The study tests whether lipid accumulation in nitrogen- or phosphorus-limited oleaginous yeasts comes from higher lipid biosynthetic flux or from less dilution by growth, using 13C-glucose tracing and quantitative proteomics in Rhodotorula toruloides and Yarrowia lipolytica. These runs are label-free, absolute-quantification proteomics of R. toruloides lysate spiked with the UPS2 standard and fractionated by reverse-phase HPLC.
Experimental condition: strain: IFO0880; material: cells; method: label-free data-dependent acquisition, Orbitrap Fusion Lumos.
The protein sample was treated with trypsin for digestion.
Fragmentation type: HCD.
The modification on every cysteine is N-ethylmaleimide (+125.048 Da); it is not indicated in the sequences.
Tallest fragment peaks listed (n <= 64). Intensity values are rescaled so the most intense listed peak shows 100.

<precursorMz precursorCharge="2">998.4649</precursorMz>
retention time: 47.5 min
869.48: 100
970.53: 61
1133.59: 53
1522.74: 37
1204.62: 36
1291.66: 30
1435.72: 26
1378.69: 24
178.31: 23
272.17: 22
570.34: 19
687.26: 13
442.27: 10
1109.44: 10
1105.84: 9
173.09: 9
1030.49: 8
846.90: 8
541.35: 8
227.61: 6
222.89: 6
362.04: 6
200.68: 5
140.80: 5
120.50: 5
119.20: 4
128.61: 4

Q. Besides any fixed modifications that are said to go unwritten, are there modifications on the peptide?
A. No reportable modification.

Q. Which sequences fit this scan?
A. ATDDASGSSAYTPSGSVGLPR (confidence 99%)

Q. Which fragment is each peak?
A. y(2) at 272.17; y(4) at 442.27; y(5) at 541.35; y(9) at 869.48; y(10) at 970.53; y(11) at 1133.59; y(12) at 1204.62; y(13) at 1291.66; y(14) at 1378.69; y(15) at 1435.72; y(16) at 1522.74; b(2) at 173.09; b(8)-18 at 687.26; b(12)-18 at 1109.44

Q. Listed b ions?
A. b2.

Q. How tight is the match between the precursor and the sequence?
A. The mass error is -1.4 ppm, as the calculated m/z is 998.4663.

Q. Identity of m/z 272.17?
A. m/z 272.17 = y(2); the last 2 residues (PR), charge 1+.